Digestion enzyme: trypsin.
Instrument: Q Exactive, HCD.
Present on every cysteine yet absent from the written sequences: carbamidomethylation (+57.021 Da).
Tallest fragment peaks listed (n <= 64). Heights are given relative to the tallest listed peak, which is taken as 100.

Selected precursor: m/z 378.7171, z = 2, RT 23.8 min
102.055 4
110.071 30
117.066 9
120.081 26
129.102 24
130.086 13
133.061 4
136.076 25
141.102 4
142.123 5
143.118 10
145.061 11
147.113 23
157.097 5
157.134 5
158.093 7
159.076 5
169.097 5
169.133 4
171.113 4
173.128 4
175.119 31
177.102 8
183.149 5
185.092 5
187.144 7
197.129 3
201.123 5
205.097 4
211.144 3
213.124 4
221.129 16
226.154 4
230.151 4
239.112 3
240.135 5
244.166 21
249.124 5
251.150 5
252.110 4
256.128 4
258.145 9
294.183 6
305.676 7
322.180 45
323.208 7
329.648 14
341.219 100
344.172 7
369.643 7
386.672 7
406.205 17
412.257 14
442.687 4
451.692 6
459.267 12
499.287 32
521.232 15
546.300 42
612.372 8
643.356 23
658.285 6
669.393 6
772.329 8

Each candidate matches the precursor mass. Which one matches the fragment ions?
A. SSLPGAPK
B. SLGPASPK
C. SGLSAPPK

SGLSAPPK, option C.

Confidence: 98%
Labelled peaks: 117.066 [a2], 129.102 [y1-H2O], 130.086 [y1-NH3], 145.061 [b2], 147.113 [y1], 226.154 [y2-H2O], 230.151 [a3], 240.135 [b3-H2O], 244.166 [y2], 256.128 [SAP internal], 258.145 [b3], 323.208 [y3-H2O], 341.219 [y3], 412.257 [y4], 499.287 [y5], 612.372 [y6], 669.393 [y7]